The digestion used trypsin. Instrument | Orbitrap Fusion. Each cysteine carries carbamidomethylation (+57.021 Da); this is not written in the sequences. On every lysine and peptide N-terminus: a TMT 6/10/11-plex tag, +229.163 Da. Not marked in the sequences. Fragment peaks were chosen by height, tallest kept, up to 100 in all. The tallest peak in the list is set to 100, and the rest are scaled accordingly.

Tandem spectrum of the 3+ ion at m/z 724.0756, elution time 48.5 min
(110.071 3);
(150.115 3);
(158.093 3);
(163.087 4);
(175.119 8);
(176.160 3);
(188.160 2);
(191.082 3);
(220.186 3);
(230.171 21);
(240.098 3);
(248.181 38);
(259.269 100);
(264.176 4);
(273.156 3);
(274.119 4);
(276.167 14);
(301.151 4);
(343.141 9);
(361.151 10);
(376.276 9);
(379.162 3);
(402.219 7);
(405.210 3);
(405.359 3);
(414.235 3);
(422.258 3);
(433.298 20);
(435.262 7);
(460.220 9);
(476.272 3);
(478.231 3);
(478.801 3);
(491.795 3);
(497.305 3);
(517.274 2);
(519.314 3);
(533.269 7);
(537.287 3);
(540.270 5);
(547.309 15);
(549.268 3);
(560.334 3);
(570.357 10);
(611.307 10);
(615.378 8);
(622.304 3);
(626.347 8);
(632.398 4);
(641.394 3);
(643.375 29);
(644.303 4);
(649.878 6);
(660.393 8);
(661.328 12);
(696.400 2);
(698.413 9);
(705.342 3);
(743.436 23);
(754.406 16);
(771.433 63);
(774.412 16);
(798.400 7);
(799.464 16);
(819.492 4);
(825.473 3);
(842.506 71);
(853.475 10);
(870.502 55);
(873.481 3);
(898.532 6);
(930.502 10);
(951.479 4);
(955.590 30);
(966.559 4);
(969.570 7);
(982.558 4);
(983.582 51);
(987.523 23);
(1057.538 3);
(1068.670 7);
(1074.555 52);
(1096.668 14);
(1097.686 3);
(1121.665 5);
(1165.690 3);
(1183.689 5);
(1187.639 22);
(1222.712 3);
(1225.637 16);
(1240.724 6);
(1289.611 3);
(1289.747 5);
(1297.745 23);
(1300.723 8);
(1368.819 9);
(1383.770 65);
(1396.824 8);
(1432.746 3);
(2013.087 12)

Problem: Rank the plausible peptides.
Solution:
#1 RQEQVLLSGGVIQQETR - 99%

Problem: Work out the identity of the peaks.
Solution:
* 158.093 = y(1)-NH3
* 175.119 = y(1)
* 230.171 = tag ion
* 276.167 = y(2)
* 301.151 = int(SGGV)
* 405.210 = y(3)
* 497.305 = b(2)-NH3
* 533.269 = y(4)
* 615.378 = a(3)
* 626.347 = b(3)-NH3
* 643.375 = b(3)
* 644.303 = y(5)-NH3
* 661.328 = y(5)
* 743.436 = a(4)
* 754.406 = b(4)-NH3
* 771.433 = b(4)
* 774.412 = y(6)
* 842.506 = a(5)
* 853.475 = b(5)-NH3
* 870.502 = b(5)
* 873.481 = y(7)
* 930.502 = y(8)
* 955.590 = a(6)
* 966.559 = b(6)-NH3
* 983.582 = b(6)
* 987.523 = y(9)
* 1057.538 = y(10)-NH3
* 1068.670 = a(7)
* 1074.555 = y(10)
* 1096.668 = b(7)
* 1165.690 = b(8)-H2O
* 1187.639 = y(11)
* 1222.712 = b(9)-H2O
* 1240.724 = b(9)
* 1297.745 = b(10)
* 1300.723 = y(12)
* 1368.819 = a(11)
* 1396.824 = b(11)